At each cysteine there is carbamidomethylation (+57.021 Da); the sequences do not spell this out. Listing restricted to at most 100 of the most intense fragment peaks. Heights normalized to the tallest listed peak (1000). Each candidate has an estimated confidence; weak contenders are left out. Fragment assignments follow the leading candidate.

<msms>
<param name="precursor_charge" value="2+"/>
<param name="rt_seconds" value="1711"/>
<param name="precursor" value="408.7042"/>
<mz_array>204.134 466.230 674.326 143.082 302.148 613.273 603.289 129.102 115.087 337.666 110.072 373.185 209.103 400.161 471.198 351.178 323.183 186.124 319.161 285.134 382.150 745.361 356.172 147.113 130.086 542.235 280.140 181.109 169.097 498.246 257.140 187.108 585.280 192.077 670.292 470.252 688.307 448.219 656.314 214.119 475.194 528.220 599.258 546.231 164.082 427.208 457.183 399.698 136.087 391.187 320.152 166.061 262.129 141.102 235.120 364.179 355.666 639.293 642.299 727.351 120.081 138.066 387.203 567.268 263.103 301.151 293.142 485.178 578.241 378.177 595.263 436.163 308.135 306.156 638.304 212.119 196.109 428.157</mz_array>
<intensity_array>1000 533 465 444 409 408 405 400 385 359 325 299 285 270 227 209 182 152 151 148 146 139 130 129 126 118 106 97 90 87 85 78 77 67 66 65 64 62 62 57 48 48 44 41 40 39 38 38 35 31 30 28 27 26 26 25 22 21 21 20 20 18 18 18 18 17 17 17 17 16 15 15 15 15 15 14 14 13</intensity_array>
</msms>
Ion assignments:
y1 147.113
y2 204.134
y3 319.161
y4 466.230
y5 603.289
y5^2 302.148
y6 674.326
y6^2 337.666
y7 745.361
y7^2 373.185
b2 143.082
b3 214.119
b4 351.178
b5 498.246
b6 613.273
b7 670.292
y1-H2O 129.102
y1-NH3 130.086
y2-NH3 187.108
y3-H2O 301.151
y4-H2O 448.219
y5-H2O 585.280
y5-H2O^2 293.142
y6-H2O 656.314
y7-H2O 727.351
y7-H2O^2 364.179
b3-H2O 196.109
b6-H2O 595.263
a2 115.087
a3 186.124
a4 323.183
a5 470.252
a7 642.299
parent-H2O^2 399.698
internal AH-CO 181.109
internal AH 209.103
internal HF-CO 257.140
internal FD 263.103
internal AAH 280.140
internal HF 285.134
internal AHF 356.172
internal HFD 400.161
internal AAHF 427.208
internal HFDG 457.183
internal AHFD 471.198
H immonium 110.072
F immonium 120.081
Possible identities:
* AAAHFDGK, firm, 99%
Mods: none | Chemical formula: C36H53N11O11 | Monoisotopic mass: 815.3926 Da | Explained intensity: 88% | Bonds covered: 7 of 7 | Taxon: Homo sapiens | Neutral mass: 815.394 Da

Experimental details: Taxon: Homo sapiens. The data were collected using HCD fragmentation.